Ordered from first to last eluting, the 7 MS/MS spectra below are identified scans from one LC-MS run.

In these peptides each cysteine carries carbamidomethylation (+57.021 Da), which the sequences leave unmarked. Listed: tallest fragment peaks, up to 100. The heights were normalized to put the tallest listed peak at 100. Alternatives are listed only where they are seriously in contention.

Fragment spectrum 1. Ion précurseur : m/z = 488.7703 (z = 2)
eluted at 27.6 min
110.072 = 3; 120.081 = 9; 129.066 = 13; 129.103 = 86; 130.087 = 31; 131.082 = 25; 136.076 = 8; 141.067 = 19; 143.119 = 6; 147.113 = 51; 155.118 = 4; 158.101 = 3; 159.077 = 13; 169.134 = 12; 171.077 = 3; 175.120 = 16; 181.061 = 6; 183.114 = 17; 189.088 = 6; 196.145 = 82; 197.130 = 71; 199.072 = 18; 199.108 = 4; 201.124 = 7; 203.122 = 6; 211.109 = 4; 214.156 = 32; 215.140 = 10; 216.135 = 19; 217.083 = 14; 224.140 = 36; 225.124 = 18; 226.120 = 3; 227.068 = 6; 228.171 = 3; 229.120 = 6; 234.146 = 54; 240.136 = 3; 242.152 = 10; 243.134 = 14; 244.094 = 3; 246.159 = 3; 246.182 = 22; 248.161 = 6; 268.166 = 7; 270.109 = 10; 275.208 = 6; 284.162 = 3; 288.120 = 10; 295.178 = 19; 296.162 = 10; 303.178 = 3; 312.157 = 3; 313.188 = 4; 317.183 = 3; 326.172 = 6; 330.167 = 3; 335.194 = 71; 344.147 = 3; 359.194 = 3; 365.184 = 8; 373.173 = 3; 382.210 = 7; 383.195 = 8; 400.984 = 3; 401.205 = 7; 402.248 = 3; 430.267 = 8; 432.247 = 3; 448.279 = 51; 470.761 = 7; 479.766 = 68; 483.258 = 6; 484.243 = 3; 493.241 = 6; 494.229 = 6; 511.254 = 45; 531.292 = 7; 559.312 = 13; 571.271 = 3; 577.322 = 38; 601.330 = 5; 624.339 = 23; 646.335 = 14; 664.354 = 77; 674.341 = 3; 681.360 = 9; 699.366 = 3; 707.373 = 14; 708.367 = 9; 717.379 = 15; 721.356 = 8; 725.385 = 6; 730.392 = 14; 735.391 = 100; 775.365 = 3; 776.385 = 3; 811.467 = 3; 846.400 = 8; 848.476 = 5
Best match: QLASEITSK, secure, 99%
PTMs: none
Elemental formula: C41H73N11O16
Matched intensity: 72%
Source protein: Clusterin-associated protein 1 (CLUAP1, Q96AJ1)
Precursor neutral mass: 975.526 Da
Residues whose order the peaks leave open: none
Fragment ions: y1-H2O = 129.10, y1-NH3 = 130.09, internal-AS-CO = 131.08, internal-AS-H2O = 141.07, y1 = 147.11, internal-AS = 159.08, internal-TS-H2O = 171.08, internal-TS = 189.09, internal-IT-H2O = 197.13, internal-SE-H2O = 199.07, a2 = 214.16, internal-IT = 215.14, y2-H2O = 216.14, internal-SE = 217.08, b2-H2O = 224.14, b2-NH3 = 225.12, y2 = 234.15, b2 = 242.15, internal-EI = 243.13, internal-ASE-H2O = 270.11, internal-ASE = 288.12, b3-H2O = 295.18, b3-NH3 = 296.16, internal-SEI-H2O = 312.16, b3 = 313.19, y3-H2O = 317.18, internal-SEI = 330.17, y3 = 335.19, y7-H2O^2+ = 359.19, b4-H2O = 382.21, b4-NH3 = 383.20, internal-LASE = 401.21, y4-H2O = 430.27, y4 = 448.28, prec-H2O^2+ = 479.77, b5-H2O = 511.25, y5-H2O = 559.31, y5 = 577.32, b6-H2O = 624.34, y6 = 664.35, y7-H2O = 717.38, b7-H2O = 725.39, y7 = 735.39, y8 = 848.48

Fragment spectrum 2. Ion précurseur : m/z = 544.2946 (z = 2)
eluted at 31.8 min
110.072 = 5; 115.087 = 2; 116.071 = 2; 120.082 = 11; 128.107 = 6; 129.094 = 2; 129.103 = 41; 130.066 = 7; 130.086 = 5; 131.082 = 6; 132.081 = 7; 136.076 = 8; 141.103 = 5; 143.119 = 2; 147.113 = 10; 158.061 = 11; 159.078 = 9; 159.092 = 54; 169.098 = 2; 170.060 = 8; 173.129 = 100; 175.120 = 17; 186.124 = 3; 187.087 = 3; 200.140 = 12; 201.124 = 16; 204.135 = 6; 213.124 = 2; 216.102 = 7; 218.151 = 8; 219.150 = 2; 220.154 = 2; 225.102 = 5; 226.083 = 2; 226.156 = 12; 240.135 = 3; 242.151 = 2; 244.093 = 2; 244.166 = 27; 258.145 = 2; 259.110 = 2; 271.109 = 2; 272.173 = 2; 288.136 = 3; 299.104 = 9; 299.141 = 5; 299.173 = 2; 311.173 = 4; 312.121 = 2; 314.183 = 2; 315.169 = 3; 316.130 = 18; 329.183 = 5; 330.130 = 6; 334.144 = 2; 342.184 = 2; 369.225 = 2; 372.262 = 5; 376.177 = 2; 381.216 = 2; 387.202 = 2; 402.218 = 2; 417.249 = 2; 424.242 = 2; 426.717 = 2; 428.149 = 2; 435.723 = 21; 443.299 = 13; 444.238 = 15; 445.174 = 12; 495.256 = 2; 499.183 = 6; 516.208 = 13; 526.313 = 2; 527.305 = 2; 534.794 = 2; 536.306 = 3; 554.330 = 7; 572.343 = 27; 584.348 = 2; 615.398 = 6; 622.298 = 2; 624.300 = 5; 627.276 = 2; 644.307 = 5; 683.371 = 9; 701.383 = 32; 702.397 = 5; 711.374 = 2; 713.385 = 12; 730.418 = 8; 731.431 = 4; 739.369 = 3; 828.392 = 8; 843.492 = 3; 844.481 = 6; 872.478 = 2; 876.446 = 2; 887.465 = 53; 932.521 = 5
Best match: SIWEEAKPK, secure, 99%
PTMs: none
Elemental formula: C50H78N12O15
Matched intensity: 64%
Source protein: Intraflagellar transport protein 172 homolog (IFT172, Q9UG01)
Precursor neutral mass: 1086.575 Da
Residues whose order the peaks leave open: S1-I2
Fragment ions: y1-H2O = 129.10, y1-NH3 = 130.09, y1 = 147.11, immonium W = 159.09, a2 = 173.13, internal-AK = 200.14, b2 = 201.12, y2-H2O = 226.16, y2 = 244.17, internal-WE-CO = 288.14, internal-EAK-H2O = 311.17, internal-EEA-H2O = 312.12, internal-WE = 316.13, internal-EAK = 329.18, internal-EEA = 330.13, y3 = 372.26, b3 = 387.20, y7-NH3^2+ = 435.72, y4 = 443.30, y7^2+ = 444.24, internal-WEE = 445.17, internal-WEEA = 516.21, y5-H2O = 554.33, y5 = 572.34, b5-H2O = 627.28, y6-H2O = 683.37, y6 = 701.38, y7 = 887.47

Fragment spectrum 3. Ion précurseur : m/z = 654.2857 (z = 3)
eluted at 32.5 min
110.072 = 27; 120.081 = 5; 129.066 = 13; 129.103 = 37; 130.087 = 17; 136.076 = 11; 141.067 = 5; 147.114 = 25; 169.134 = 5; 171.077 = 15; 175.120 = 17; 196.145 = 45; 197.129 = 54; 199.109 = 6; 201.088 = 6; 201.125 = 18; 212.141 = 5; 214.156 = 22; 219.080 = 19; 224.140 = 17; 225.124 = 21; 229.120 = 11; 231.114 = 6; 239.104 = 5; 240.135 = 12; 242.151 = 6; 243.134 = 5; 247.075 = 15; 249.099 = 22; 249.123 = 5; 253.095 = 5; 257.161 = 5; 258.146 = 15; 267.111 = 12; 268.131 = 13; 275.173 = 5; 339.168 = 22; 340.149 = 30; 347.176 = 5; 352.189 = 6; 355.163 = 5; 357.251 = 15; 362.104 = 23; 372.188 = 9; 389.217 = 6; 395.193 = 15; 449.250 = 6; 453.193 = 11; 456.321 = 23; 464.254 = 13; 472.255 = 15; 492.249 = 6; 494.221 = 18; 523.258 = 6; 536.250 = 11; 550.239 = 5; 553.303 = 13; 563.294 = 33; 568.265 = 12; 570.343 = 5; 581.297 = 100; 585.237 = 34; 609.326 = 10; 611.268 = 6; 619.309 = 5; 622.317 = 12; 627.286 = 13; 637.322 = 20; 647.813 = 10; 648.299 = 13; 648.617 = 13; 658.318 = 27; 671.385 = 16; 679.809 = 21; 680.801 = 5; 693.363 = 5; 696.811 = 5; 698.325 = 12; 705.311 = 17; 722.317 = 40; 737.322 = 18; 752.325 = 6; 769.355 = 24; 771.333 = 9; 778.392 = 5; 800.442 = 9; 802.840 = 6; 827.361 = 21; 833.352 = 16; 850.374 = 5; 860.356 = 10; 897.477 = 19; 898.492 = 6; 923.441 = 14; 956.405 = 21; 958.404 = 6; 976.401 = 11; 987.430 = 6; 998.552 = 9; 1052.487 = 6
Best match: QLDMDLEEHQGEM[+15.9949]NQK, secure, 99%
PTMs: oxidation on M13
Elemental formula: C78H125N23O32S2
Matched intensity: 42%
Source protein: Intraflagellar transport protein 74 homolog (IFT74, Q96LB3)
Precursor neutral mass: 1959.835 Da
Residues whose order the peaks leave open: Q1-L2, L6-E8, G11-E12
Fragment ions: immonium H = 110.07, y1-H2O = 129.10, y1-NH3 = 130.09, y1 = 147.11, a2 = 214.16, b2-H2O = 224.14, b2-NH3 = 225.12, b2 = 242.15, y2-H2O = 257.16, y2-NH3 = 258.15, y2 = 275.17, b3-H2O = 339.17, b3-NH3 = 340.15, internal-DMD = 362.10, y3-NH3 = 372.19, y3 = 389.22, y4-CH4SO = 472.26, y8^2+ = 494.22, y4 = 536.25, b5-H2O = 585.24, b10-H2O^2+ = 611.27, prec-NH3^3+ = 648.62, y6-CH4SO = 658.32, y11^2+ = 679.81, b6-H2O = 698.33, y6 = 722.32, y12^2+ = 737.32, y13^2+ = 802.84, b7-H2O = 827.36, y7-NH3 = 833.35, y7 = 850.37, y14^2+ = 860.36, y8-CH4SO = 923.44, b8-H2O = 956.41, y8 = 987.43, y9-CH4SO = 1052.49

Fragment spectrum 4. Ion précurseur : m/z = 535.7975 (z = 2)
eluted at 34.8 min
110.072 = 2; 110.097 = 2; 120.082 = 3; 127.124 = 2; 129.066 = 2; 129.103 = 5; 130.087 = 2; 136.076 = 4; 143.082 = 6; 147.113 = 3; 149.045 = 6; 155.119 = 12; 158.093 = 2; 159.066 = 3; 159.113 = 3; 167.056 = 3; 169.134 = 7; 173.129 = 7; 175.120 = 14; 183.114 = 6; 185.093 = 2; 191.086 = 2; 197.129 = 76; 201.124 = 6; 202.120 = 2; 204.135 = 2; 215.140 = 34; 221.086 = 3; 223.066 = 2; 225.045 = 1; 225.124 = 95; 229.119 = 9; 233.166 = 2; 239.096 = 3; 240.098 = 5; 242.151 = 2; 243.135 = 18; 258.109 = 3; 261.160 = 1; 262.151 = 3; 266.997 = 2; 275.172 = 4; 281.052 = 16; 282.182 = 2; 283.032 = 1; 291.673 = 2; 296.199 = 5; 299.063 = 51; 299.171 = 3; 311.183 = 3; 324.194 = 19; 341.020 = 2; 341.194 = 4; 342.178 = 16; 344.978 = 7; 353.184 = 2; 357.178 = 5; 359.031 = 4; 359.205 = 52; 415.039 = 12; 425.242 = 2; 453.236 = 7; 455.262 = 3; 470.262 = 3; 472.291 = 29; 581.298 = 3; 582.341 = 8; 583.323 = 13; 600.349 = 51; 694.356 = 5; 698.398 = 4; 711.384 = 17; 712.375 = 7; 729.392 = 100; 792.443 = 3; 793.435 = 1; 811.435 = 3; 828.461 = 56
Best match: [+42.0106]-SLVEQLPSR, secure, 99%
PTMs: acetylation on the N-terminus
Elemental formula: C46H79N13O16
Matched intensity: 65%
Source protein: Intraflagellar transport protein 70B (IFT70B, Q8N4P2)
Precursor neutral mass: 1069.580 Da
Residues whose order the peaks leave open: S1-L2
Fragment ions: y1-NH3 = 158.09, y1 = 175.12, internal-PS = 185.09, internal-VE-CO = 201.12, a2 = 215.14, b2-H2O = 225.12, internal-VE = 229.12, internal-EQ-H2O = 240.10, internal-QL = 242.15, b2 = 243.14, internal-EQ = 258.11, y2 = 262.15, y5-H2O^2+ = 291.67, b3-H2O = 324.19, y3-H2O = 341.19, y3-NH3 = 342.18, internal-VEQ = 357.18, y3 = 359.21, b4-H2O = 453.24, y4-NH3 = 455.26, internal-LVEQ = 470.26, y4 = 472.29, b5-H2O = 581.30, y5-H2O = 582.34, y5-NH3 = 583.32, y5 = 600.35, y6-H2O = 711.38, y6 = 729.39, y7-NH3 = 811.44, y7 = 828.46

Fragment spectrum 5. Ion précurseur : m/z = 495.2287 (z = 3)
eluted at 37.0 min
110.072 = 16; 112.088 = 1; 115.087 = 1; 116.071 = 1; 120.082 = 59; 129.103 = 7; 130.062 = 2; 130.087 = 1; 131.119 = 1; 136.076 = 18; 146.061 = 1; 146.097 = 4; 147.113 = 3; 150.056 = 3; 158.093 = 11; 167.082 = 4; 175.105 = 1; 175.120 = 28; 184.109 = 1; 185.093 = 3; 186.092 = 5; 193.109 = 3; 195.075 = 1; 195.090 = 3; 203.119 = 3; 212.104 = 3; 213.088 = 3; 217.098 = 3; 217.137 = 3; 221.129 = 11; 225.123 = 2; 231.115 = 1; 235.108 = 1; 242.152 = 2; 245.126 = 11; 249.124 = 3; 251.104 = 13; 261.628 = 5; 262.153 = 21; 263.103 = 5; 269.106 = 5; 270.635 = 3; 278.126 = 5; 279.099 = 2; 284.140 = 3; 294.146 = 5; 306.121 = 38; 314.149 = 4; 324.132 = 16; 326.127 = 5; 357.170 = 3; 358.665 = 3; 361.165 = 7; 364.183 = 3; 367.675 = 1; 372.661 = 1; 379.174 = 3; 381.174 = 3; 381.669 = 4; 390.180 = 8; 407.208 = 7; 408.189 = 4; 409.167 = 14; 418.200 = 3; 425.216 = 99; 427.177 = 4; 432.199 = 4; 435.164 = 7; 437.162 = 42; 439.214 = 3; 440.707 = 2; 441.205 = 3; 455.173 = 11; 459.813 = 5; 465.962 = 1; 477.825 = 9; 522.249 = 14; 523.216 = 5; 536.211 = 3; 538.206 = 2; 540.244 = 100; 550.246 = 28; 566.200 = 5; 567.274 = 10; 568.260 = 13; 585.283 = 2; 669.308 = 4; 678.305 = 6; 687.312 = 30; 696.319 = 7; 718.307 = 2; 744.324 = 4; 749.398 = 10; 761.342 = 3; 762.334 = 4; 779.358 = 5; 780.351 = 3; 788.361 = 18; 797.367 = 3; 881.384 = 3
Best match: EGHMLQTFDYSR, secure, 99%
PTMs: none
Elemental formula: C64H94N18O21S
Matched intensity: 75%
Source protein: Intraflagellar transport protein 172 homolog (IFT172, Q9UG01)
Precursor neutral mass: 1482.664 Da
Residues whose order the peaks leave open: E1-H3
Fragment ions: immonium H = 110.07, immonium R-NH3 = 112.09, immonium F = 120.08, immonium Y = 136.08, y1-NH3 = 158.09, y1 = 175.12, internal-GH = 195.09, internal-TF-CO = 221.13, internal-TF-H2O = 231.12, internal-FD-CO = 235.11, internal-LQ = 242.15, y2-NH3 = 245.13, internal-TF = 249.12, internal-YS = 251.10, y2 = 262.15, internal-FD = 263.10, internal-HM = 269.11, internal-DY = 279.10, b3-H2O = 306.12, b3 = 324.13, internal-GHM = 326.13, b7-H2O^2+ = 390.18, y3-H2O = 407.21, y3-NH3 = 408.19, y3 = 425.22, a4 = 427.18, b4-H2O = 437.16, internal-GHML = 439.21, b4 = 455.17, y4-NH3 = 523.22, y4 = 540.24, b5-H2O = 550.25, b5 = 568.26, y5-H2O = 669.31, b6-H2O = 678.31, y5 = 687.31, b6 = 696.32, b7-H2O = 779.36, y6 = 788.36, b7 = 797.37

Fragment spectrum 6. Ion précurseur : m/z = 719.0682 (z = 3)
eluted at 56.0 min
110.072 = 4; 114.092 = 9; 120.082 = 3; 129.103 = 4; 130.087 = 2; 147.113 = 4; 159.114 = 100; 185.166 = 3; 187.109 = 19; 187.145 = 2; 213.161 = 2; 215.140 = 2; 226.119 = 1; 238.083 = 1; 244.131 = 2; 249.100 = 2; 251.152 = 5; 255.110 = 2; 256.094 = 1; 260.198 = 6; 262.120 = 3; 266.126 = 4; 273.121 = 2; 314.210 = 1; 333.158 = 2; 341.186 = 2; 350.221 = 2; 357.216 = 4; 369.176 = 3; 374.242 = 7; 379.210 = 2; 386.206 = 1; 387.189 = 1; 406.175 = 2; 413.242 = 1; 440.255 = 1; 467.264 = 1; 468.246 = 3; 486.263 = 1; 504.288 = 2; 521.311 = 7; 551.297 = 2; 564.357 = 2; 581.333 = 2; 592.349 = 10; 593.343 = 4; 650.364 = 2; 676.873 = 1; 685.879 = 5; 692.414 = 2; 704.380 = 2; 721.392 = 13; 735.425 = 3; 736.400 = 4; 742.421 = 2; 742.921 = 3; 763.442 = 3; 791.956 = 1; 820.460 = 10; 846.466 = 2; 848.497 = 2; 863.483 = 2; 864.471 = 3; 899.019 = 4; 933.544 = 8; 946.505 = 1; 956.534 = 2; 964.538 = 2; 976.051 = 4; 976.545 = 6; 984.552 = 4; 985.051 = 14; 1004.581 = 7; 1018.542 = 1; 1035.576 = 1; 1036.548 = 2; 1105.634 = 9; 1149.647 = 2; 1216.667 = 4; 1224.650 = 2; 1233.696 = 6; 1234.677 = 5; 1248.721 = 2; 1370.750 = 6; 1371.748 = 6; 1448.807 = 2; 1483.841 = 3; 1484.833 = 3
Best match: SVGN[+0.9840]TLVLHQTALVEAFNLK, secure, 98%
PTMs: deamidation on N4
Elemental formula: C97H159N25O30
Matched intensity: 76%
Precursor neutral mass: 2154.183 Da
Residues whose order the peaks leave open: S1-V2
Fragment ions: immonium H = 110.07, immonium F = 120.08, y1-H2O = 129.10, y1-NH3 = 130.09, y1 = 147.11, a2 = 159.11, internal-LV-CO = 185.17, b2 = 187.11, internal-TL-CO = 187.15, internal-LV = 213.16, internal-TL = 215.14, b3-H2O = 226.12, b3 = 244.13, internal-LH = 251.15, y2 = 260.20, internal-FN = 262.12, internal-HQ = 266.13, internal-TLV = 314.21, internal-AFN = 333.16, internal-VLH = 350.22, y3-NH3 = 357.22, y3 = 374.24, internal-LHQ = 379.21, internal-GN[+0.9840]TL = 387.19, internal-ALVE = 413.24, y4-NH3 = 504.29, y4 = 521.31, y5 = 592.35, y12-H2O^2+ = 676.87, y12^2+ = 685.88, y6 = 721.39, y13^2+ = 742.42, y13^2+ 13C = 742.92, y14^2+ = 791.96, y7 = 820.46, y15^2+ = 848.50, y16^2+ = 899.02, y8 = 933.54, y17^2+ = 956.53, y18^2+ = 985.05, y9 = 1004.58, y10 = 1105.63, y11-NH3 = 1216.67, y11 = 1233.70, y12 = 1370.75, y12 13C = 1371.75, y13 = 1483.84, y13 13C = 1484.83

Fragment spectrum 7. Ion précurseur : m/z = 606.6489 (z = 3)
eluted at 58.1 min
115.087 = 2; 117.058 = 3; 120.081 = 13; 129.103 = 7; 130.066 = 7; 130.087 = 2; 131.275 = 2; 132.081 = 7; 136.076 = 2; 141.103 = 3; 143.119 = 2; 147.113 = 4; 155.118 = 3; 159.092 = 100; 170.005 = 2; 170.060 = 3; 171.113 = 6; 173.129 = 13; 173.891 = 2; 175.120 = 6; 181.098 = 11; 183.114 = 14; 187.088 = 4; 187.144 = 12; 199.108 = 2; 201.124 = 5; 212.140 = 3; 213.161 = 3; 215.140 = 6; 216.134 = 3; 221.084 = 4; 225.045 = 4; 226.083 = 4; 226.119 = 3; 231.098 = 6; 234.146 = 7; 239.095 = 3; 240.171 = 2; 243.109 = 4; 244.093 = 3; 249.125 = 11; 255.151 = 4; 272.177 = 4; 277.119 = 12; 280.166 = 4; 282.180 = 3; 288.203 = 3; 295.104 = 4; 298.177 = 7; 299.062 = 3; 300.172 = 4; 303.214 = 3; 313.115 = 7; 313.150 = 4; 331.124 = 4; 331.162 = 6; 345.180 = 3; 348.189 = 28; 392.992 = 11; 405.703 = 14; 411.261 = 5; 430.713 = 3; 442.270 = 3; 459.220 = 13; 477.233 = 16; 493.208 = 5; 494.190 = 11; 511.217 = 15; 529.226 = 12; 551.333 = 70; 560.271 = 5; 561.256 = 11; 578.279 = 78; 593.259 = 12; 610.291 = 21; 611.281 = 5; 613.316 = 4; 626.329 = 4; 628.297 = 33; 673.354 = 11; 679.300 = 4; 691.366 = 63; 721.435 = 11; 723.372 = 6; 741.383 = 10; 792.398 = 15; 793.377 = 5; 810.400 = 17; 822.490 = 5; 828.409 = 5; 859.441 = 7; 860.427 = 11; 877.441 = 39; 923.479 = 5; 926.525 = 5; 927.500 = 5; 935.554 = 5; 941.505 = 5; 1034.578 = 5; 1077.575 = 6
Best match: QSDPTVLSLWLTENSK, secure, 98%
PTMs: none
Elemental formula: C80H128N20O28
Matched intensity: 67%
Source protein: Intraflagellar transport protein 46 homolog (IFT46, Q9NQC8)
Precursor neutral mass: 1816.925 Da
Residues whose order the peaks leave open: Q1-D3, P4-T5
Fragment ions: y1-H2O = 129.10, y1-NH3 = 130.09, y1 = 147.11, immonium W = 159.09, internal-PT-CO = 171.11, internal-TV-CO = 173.13, internal-PT-H2O = 181.10, internal-TV-H2O = 183.11, internal-LT-CO = 187.14, internal-PT = 199.11, internal-TV = 201.12, internal-VL = 213.16, internal-LT = 215.14, y2-H2O = 216.13, internal-EN-H2O = 226.08, internal-TE = 231.10, y2 = 234.15, internal-EN = 244.09, internal-LW-CO = 272.18, internal-PTV-H2O = 280.17, internal-PTV = 298.18, internal-LW = 300.17, b3-H2O = 313.12, b3 = 331.12, y3-NH3 = 331.16, y3 = 348.19, internal-PTVL = 411.26, y7-NH3^2+ = 430.71, y4-H2O = 459.22, y4 = 477.23, b5-H2O = 511.22, b5 = 529.23, y5-H2O = 560.27, y5-NH3 = 561.26, y5 = 578.28, b6-H2O = 610.29, b6 = 628.30, y6-H2O = 673.35, y6 = 691.37, b7-H2O = 723.37, b7 = 741.38, b8-H2O = 810.40, b8 = 828.41, y7-H2O = 859.44, y7-NH3 = 860.43, y7 = 877.44, b9-H2O = 923.48, b9 = 941.51, y9 = 1077.58

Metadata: The sample derives from Homo sapiens. The sample was digested using trypsin. Fragmented by HCD.